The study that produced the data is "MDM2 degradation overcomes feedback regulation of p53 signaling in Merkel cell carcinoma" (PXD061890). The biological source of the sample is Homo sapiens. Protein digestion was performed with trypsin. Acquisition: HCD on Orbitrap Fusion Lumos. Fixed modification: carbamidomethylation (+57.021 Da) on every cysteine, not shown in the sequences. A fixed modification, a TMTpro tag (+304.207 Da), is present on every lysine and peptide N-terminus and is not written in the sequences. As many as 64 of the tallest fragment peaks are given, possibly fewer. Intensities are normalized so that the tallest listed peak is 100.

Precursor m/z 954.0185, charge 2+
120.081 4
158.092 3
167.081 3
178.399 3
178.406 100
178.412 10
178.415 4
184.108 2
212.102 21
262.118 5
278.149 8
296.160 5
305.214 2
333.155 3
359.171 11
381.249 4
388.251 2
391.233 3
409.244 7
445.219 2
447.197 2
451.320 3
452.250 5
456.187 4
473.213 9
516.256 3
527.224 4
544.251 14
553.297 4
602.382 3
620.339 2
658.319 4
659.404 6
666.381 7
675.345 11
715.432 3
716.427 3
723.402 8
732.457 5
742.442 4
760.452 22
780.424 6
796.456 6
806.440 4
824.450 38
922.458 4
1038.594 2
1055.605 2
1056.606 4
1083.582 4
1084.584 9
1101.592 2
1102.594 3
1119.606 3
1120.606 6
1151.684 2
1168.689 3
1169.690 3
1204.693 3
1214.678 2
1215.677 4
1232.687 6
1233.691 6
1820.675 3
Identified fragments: y6 675.345, y10 1083.582, b1 452.250, b2 553.297, b3 666.381, b4 723.402, b5 824.450, b8 1119.606, b9 1232.687, y6-NH3 658.319, b3-CH4SO 602.382, b4-CH4SO 659.404, b5-CH4SO 760.452, b5-H2O 806.440, b8-CH4SO 1055.605, b8-H2O 1101.592, b9-CH4SO 1168.689, b9-H2O 1214.678, a5 796.456, a9 1204.693, internal-TPP-H2O 278.149, internal-TPP 296.160, internal-FNA 333.155, internal-PNF 359.171, internal-PPTL 409.244, internal-NFNA 447.197, internal-PNFN 473.213, internal-PNFNA 544.251, internal-PPTLPN 620.339, imm(F) 120.081, cleaved tag 305.214, b8-H2O+i 1102.594, b9-CH4SO+i 1169.690, b9+i 1233.691
Best hit: M[Oxidation]TLGTPPTLPNFNAL
Assignment confidence: 0.99
Modifications: oxidation on M1
Calculated monoisotopic mass: 1906.0195 Da
Precursor error: +1.6 ppm
Bonds covered: 7 of 14
Taxon: Homo sapiens
Measured neutral mass: 1906.022 Da
Termini: one end was not made by the enzyme